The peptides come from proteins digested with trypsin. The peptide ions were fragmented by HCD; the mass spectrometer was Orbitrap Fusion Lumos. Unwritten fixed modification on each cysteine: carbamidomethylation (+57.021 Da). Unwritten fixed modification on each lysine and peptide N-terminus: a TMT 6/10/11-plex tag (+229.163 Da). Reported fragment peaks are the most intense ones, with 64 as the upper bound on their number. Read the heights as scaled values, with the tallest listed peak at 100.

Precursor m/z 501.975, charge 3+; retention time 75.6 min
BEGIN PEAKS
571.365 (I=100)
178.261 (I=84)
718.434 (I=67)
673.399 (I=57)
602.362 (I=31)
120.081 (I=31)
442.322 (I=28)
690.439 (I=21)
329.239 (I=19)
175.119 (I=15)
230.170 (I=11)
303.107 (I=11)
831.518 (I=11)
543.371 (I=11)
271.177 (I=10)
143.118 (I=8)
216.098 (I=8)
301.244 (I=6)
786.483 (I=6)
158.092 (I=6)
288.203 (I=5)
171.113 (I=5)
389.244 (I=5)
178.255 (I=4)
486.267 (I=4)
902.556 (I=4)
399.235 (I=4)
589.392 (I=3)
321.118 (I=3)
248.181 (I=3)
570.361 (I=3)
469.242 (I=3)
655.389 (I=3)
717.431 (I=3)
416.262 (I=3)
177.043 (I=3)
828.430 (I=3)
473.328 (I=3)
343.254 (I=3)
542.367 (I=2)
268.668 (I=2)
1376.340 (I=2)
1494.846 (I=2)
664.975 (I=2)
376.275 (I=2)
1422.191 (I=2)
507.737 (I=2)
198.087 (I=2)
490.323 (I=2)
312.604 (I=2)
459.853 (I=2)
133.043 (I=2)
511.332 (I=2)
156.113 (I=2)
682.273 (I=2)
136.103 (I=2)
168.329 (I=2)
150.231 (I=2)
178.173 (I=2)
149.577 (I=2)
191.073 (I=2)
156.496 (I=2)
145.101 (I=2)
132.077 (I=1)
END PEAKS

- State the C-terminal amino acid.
  Arginine, i.e. R.

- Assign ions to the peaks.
  y(1) +R (175.12), y(2) +L (288.20), y(3) +Q (416.26), y(5) +VS (602.36), y(6) +A (673.40), y(7) +I (786.48), b(1) +V (329.24), b(2) +L (442.32), b(3) +E (571.37), b(4) +F (718.43), b(5) +I (831.52), b(6) +A (902.56), y(1)-NH3 (158.09), y(2)-NH3 (271.18), y(3)-NH3 (399.24), y(4)-NH3 (486.27), y(6)-H2O (655.39), a(1) (301.24), a(3) (543.37), a(4) (690.44), AV-CO internal (143.12), AV internal (171.11), SQ-H2O internal (198.09), SQ internal (216.10), imm F (120.08), whole tag (230.17)

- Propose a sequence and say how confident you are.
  {"VLEFIAVSQLR": "99%"}

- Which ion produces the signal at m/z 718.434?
  The ion at m/z 718.434 is b(4), corresponding to the first 4 residues (VLEF), charge 1+.